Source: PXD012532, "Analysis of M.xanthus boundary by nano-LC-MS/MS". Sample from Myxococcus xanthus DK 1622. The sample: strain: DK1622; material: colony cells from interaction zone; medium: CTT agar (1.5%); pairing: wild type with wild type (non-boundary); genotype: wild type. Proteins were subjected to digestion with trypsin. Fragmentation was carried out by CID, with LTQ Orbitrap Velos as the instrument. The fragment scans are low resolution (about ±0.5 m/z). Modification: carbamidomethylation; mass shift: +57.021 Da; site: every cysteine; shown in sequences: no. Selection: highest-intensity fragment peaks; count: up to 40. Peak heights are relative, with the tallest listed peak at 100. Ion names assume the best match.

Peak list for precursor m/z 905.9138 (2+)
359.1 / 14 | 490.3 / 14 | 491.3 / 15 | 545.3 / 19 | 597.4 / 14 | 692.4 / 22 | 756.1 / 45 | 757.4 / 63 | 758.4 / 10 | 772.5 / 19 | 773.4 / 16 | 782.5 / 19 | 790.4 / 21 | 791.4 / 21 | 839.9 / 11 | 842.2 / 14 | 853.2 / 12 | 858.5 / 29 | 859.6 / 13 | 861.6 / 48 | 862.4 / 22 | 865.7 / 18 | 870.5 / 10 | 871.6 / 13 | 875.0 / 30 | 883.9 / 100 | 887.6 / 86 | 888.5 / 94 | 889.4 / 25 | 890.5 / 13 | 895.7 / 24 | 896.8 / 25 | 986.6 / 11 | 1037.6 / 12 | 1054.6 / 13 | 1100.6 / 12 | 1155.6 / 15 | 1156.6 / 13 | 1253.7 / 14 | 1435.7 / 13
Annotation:
y4 545.3
y6 +PD 757.4
y7 +T 858.5
y8 +Q 986.6
y9 +N 1100.6
b9 1054.6
b9-17 1037.6
b12-17 1435.7
y3 or b3-18 359.1
precursor-18(2+) 896.8
y6 iso1 758.4
y7 iso1 859.6
Candidates: {"TFQGNYNQTPDWSPR": "fairly confident, 90%"}
Molecular formula: C80H111N23O26
Precursor error: +3.3 ppm
Source protein: Tol-Pal system protein TolB (tolB, Q1D0D0)
Precursor neutral mass: 1809.813 Da
Order taken from the database: T1-Y6, P10-D11, W12-R15